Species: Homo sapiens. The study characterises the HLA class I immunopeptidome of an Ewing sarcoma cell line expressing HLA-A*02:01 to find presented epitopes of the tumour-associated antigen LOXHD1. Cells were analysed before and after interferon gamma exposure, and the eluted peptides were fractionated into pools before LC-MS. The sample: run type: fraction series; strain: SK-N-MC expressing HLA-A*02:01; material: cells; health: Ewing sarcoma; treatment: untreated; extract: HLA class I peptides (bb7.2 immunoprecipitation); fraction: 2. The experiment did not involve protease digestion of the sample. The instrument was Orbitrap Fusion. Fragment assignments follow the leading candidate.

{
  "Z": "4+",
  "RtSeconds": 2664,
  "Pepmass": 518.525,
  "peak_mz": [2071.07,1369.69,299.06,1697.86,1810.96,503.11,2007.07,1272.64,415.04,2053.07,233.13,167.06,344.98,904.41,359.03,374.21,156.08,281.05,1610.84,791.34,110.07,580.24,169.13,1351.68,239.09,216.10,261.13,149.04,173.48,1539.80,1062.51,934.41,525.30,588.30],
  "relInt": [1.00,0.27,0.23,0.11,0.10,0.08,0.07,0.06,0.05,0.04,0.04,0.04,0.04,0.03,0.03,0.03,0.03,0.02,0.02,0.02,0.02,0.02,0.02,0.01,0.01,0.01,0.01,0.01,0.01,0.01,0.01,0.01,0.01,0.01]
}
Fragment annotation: 2071.07 (prec), 1369.69 (y13), 1697.86 (y17), 1810.96 (y18), 1272.64 (y12), 233.13 (a2), 374.21 (b3), 156.08 (y1), 1610.84 (y16), 110.07 (imm. H), 1351.68 (y13-H2O), 216.10 (internal SAG), 261.13 (b2), 1539.80 (y15), 1062.51 (y10), 934.41 (y9), 525.30 (b6-CH4SO), 588.30 (y11 2+)
Rank 1: M[Oxidation]LISAGLPPLKASHSAHSTH
Confidence: secure, 99%
Chemical formula: C90H147N27O27S
Calculated mass: 2070.0680 Da
Share of listed intensity explained: 71%
Taxon: Homo sapiens
Precursor neutral mass: 2070.071 Da
Order not shown by the fragments: M1-L2, G6-L7, A12-T19